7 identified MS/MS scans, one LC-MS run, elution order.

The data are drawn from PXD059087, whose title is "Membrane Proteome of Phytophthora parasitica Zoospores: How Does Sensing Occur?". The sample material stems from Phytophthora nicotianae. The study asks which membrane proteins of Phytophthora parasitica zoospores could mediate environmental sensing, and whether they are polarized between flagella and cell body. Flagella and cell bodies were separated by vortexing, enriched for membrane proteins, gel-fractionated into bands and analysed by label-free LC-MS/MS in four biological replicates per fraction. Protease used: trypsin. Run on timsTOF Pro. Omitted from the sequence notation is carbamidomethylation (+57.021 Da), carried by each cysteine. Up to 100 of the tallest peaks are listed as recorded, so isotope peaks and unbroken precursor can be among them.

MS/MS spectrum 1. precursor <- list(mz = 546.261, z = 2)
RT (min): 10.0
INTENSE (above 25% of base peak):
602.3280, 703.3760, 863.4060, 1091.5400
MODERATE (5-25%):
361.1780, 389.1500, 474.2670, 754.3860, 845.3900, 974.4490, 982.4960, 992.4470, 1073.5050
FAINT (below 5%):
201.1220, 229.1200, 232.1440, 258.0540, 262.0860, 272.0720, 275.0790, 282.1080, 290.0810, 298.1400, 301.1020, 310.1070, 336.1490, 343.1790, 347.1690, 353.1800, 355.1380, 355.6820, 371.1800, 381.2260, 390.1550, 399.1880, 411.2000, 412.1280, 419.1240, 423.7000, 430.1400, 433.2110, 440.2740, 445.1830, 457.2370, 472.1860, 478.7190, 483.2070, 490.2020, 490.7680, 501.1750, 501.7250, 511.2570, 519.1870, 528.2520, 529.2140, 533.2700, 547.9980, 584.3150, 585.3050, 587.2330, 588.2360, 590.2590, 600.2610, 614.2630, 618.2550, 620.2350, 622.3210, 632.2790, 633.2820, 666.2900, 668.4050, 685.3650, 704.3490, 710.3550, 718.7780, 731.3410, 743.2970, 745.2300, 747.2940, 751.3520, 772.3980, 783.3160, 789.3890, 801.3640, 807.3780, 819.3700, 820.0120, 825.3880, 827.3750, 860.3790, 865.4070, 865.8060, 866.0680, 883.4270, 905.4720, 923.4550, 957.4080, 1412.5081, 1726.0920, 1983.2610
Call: VECTGALEGR 99%
Peak assignments: y2 at 232.1440 | y3 at 361.1780 | y4 at 474.2670 | y6 at 602.3280 | y7 at 703.3760 | y8 at 863.4060 | y9 at 992.4470 | b2 at 229.1200 | b3 at 389.1500 | b4 at 490.2020 | b6 at 618.2550 | b7 at 731.3410 | b8 at 860.3790 | y3-H2O at 343.1790 | y4-NH3 at 457.2370 | y6-H2O at 584.3150 | y6-NH3 at 585.3050 | y7-H2O at 685.3650 | y8-H2O at 845.3900 | y8-NH3++ at 423.7000 | y9-H2O at 974.4490 | b4-H2O at 472.1860 | b5-H2O at 529.2140 | a2 at 201.1220 | a6 at 590.2590 | CT internal at 262.0860 | EC-H2O internal at 272.0720 | EC internal at 290.0810 | b3 isotope at 390.1550

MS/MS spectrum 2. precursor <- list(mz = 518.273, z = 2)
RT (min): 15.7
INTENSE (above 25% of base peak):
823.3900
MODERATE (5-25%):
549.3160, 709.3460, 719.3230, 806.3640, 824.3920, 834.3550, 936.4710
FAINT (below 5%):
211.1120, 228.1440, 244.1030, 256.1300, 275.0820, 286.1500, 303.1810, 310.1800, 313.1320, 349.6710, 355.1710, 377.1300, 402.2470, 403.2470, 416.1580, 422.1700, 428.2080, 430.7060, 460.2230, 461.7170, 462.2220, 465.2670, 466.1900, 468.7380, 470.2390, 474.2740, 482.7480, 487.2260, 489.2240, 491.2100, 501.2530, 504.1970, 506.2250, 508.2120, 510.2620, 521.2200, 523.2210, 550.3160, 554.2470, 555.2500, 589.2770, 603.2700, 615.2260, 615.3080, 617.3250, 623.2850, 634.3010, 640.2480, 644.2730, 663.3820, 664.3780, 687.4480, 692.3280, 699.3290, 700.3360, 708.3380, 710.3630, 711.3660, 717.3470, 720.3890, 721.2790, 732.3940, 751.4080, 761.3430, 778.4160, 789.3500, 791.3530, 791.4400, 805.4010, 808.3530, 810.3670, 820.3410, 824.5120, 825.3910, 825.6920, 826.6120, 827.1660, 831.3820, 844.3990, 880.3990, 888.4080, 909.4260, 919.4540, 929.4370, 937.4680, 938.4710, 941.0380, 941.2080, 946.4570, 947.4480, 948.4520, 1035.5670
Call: VINCFVQR 99%
Peak assignments: y2 at 303.1810 | y3 at 402.2470 | y4 at 549.3160 | y5 at 709.3460 | y6 at 823.3900 | y7 at 936.4710 | y7++ at 468.7380 | b5 at 634.3010 | y2-NH3 at 286.1500 | y6-NH3 at 806.3640 | y7-NH3 at 919.4540 | y7-NH3++ at 460.2230 | b3-NH3 at 310.1800 | b7-NH3 at 844.3990 | NC internal at 275.0820 | NCFV internal at 521.2200 | y4 isotope at 550.3160 | y6 isotope at 824.3920 | y6 2nd isotope at 825.3910 | y7 isotope at 937.4680 | y7 2nd isotope at 938.4710

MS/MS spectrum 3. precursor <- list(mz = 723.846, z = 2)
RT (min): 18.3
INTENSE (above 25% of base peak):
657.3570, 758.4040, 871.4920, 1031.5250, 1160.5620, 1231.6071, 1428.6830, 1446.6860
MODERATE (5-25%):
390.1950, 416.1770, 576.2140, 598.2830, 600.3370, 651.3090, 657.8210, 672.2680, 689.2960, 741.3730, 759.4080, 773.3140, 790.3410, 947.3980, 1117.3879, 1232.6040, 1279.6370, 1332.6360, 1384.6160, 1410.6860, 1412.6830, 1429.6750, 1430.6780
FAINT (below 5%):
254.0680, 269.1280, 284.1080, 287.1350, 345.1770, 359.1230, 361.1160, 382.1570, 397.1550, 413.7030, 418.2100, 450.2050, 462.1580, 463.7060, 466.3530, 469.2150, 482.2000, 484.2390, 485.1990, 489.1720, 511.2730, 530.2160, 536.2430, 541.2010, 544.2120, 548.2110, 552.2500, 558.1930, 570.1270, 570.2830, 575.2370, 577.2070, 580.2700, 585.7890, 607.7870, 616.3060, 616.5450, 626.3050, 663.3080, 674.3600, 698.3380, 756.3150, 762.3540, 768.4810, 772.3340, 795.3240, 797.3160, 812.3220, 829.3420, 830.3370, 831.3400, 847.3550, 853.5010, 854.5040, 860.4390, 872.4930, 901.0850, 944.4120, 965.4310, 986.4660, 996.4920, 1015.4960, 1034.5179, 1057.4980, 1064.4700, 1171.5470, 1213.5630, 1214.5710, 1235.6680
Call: NTAECITGPLNEK 99%
Peak assignments: y3 at 390.1950 | y5 at 600.3370 | y6 at 657.3570 | y7 at 758.4040 | y8 at 871.4920 | y9 at 1031.5250 | y10 at 1160.5620 | y11 at 1231.6071 | y11++ at 616.3060 | y12 at 1332.6360 | b3 at 287.1350 | b4 at 416.1770 | b5 at 576.2140 | b6 at 689.2960 | b7 at 790.3410 | b8 at 847.3550 | b9 at 944.4120 | b10 at 1057.4980 | b11 at 1171.5470 | y7-NH3 at 741.3730 | y11-NH3++ at 607.7870 | y12-H2O++ at 657.8210 | b3-H2O at 269.1280 | b5-H2O at 558.1930 | b6-NH3 at 672.2680 | b7-H2O at 772.3340 | b7-NH3 at 773.3140 | b8-H2O at 829.3420 | b8-NH3 at 830.3370 | a5 at 548.2110 | parent at 1446.6860 | AEC internal at 361.1160 | y7 isotope at 759.4080 | b8-NH3 isotope at 831.3400 | y8 isotope at 872.4930 | y11 isotope at 1232.6040

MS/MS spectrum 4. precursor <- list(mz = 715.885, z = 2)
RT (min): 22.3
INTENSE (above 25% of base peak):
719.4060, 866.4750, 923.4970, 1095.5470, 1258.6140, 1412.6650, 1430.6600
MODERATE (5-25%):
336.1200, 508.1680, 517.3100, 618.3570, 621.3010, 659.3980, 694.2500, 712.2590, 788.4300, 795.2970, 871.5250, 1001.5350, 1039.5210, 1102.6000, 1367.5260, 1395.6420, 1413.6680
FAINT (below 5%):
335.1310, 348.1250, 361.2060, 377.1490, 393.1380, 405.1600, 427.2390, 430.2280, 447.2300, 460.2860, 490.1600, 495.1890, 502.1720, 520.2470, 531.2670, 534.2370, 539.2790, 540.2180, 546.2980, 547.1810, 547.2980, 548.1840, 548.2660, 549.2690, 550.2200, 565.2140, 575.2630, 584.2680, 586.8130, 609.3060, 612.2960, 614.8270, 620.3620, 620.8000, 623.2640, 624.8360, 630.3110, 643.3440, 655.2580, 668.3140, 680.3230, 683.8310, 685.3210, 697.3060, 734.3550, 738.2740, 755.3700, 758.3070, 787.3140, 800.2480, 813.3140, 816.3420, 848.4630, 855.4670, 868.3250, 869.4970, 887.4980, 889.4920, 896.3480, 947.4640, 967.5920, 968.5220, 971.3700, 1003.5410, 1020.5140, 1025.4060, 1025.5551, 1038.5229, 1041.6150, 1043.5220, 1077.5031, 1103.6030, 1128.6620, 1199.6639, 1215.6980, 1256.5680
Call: SQLTNVEIVGGGTR 90%
Peak assignments: y5 at 447.2300 | y6 at 546.2980 | y8 at 788.4300 | y9 at 887.4980 | y10 at 1001.5350 | y11 at 1102.6000 | b4 at 430.2280 | b6 at 643.3440 | y9-H2O at 869.4970 | b7-NH3 at 755.3700 | y6 isotope at 547.2980 | y11 isotope at 1103.6030

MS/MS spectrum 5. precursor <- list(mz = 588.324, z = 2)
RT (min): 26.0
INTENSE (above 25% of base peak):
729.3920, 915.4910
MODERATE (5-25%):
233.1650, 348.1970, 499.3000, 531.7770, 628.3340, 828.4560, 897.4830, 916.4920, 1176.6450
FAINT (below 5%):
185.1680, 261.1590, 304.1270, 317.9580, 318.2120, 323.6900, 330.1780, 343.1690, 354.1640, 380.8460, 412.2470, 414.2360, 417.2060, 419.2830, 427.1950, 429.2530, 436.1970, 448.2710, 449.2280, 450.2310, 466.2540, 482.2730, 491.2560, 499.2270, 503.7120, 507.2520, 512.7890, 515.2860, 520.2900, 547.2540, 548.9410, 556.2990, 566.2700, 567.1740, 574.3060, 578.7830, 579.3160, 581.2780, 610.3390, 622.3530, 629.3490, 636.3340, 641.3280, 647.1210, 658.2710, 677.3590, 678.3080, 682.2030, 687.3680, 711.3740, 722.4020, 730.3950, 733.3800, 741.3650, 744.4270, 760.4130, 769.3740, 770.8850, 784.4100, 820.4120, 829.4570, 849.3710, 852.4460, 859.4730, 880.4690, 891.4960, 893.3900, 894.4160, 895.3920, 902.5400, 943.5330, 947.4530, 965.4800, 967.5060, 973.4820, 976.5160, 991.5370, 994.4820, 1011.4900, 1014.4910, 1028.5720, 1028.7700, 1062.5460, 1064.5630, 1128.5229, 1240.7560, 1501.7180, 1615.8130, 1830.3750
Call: FISVTEPNIR 99%
Peak assignments: y4 at 499.3000 | y5 at 628.3340 | y6 at 729.3920 | y7 at 828.4560 | y8 at 915.4910 | y9 at 1028.5720 | b2 at 261.1590 | b3 at 348.1970 | b6 at 677.3590 | y4-NH3 at 482.2730 | y5-H2O at 610.3390 | y6-H2O at 711.3740 | y8-H2O at 897.4830 | b3-H2O at 330.1780 | b4-H2O at 429.2530 | a2 at 233.1650 | parent-H2O++ at 579.3160 | y6 isotope at 730.3950 | y7 isotope at 829.4570 | y8 isotope at 916.4920

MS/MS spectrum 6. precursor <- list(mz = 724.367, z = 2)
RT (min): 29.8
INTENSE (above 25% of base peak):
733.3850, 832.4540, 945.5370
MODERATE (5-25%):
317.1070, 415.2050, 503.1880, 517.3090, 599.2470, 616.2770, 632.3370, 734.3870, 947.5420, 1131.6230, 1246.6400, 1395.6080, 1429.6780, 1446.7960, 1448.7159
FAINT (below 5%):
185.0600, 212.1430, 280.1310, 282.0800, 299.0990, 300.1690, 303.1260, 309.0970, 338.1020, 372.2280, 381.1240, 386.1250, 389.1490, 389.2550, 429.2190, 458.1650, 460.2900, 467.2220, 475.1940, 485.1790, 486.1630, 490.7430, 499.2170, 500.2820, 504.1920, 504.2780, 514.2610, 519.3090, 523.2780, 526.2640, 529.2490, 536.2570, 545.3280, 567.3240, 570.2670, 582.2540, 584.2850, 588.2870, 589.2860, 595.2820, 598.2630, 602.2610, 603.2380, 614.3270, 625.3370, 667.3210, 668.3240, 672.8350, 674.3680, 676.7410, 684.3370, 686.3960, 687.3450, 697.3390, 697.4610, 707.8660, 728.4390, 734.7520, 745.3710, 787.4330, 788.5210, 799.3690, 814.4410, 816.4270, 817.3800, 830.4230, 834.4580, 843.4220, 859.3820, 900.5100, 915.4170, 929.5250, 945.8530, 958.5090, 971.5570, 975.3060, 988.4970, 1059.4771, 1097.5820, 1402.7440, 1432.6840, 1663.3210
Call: NSDWIVTDGATLR 99%
Peak assignments: y3 at 389.2550 | y4 at 460.2900 | y5 at 517.3090 | y6 at 632.3370 | y7 at 733.3850 | y8 at 832.4540 | y9 at 945.5370 | y10 at 1131.6230 | y11 at 1246.6400 | b3 at 317.1070 | b4 at 503.1880 | b5 at 616.2770 | b10 at 1059.4771 | y3-NH3 at 372.2280 | y5-NH3 at 500.2820 | y6-H2O at 614.3270 | y8-H2O at 814.4410 | b3-H2O at 299.0990 | b4-H2O at 485.1790 | b4-NH3 at 486.1630 | b5-H2O at 598.2630 | b5-NH3 at 599.2470 | b6-H2O at 697.3390 | b7-NH3 at 799.3690 | a4 at 475.1940 | WI internal at 300.1690 | SDW internal at 389.1490 | b4 isotope at 504.1920 | y7 isotope at 734.3870

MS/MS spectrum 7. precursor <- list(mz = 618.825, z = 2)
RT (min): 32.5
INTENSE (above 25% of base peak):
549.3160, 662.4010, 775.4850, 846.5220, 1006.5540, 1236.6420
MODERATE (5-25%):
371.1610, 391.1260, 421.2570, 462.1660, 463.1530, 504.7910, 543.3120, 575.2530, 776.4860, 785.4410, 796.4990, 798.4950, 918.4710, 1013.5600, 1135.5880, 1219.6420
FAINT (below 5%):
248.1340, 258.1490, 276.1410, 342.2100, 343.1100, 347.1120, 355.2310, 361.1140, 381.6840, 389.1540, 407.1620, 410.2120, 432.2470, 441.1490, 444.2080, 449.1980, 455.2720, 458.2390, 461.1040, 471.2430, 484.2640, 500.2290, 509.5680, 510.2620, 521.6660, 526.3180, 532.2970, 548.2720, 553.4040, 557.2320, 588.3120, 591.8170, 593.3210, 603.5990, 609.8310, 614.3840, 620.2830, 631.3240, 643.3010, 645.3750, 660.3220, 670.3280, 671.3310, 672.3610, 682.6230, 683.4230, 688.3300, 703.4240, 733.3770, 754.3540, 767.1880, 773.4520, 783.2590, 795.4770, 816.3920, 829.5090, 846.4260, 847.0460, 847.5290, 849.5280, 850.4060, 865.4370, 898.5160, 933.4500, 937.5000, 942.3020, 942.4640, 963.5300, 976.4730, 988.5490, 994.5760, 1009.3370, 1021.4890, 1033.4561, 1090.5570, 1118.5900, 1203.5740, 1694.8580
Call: TECALLQFVR 99%
Peak assignments: y3 at 421.2570 | y4 at 549.3160 | y5 at 662.4010 | y6 at 775.4850 | y7 at 846.5220 | y8 at 1006.5540 | y9 at 1135.5880 | b3 at 391.1260 | b4 at 462.1660 | b5 at 575.2530 | b6 at 688.3300 | b7 at 816.3920 | y5-NH3 at 645.3750 | b6-H2O at 670.3280 | parent at 1236.6420 | b6-H2O isotope at 671.3310 | y6 isotope at 776.4860 | y7 isotope at 847.5290